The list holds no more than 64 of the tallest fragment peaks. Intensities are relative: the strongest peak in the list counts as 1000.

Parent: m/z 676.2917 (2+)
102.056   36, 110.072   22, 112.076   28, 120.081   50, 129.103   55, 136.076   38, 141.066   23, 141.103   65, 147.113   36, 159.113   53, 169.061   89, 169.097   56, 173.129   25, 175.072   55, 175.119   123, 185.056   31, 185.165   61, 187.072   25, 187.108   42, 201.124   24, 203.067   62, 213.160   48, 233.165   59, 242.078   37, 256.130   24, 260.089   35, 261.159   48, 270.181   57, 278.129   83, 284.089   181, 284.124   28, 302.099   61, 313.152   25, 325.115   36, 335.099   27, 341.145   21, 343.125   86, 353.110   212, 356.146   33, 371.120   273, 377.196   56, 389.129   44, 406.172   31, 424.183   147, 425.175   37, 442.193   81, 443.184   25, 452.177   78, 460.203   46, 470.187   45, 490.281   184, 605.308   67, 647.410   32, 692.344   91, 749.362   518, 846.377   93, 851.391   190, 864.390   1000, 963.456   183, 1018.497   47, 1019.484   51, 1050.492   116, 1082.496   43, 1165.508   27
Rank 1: EGDSVDGSDLVCR
Match confidence: confident, 99%
Modified residues: none | Calculated mass: 1350.5722 Da | Mass error: -2.4 ppm | Bonds covered: 11 of 12 | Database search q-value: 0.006 | Neutral mass: 1350.569 Da | Order not shown by the fragments: E1-G2
Ions assigned:
ion	m/z
a1+	102.06
int SV-CO	159.11
b2-H2O+	169.06
int SV-H2O	169.10
int DS-CO	175.07
y1+	175.12
int DS-H2O	185.06
int LV-CO	185.17
b2+	187.07
int SV	187.11
int DS	203.07
int LV	213.16
int GDS-H2O	242.08
int GDS	260.09
y2+	278.13
b3-H2O+	284.09
b3+	302.10
b4-H2O+	371.12
y3+	377.20
b4+	389.13
y8-NH3++	424.18
b5-H2O+	470.19
y4+	490.28
y5+	605.31
y6+	692.34
y7+	749.36
y8-H2O+	846.38
y8+	864.39
y9+	963.46
y10+	1050.49
y11+	1165.51

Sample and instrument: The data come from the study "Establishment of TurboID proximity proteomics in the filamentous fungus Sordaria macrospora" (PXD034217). The origin of the sample is Sordaria macrospora. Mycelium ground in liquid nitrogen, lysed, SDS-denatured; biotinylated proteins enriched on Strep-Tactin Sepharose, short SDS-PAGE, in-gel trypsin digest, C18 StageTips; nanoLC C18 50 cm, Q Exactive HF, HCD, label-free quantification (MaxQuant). Sample conditions: material: mycelium; medium: Sordaria Westergaard's medium with 50 nM biotin and 40 mg/L arginine; time: 4 days growth; treatment: biotin boost 10 µM, 30 min; extract: biotin affinity purification (Strep-Tactin). Digestion was done with trypsin. Instrument of acquisition: Q Exactive HF. The software merged each recognised isotope cluster into one peak at charge 1.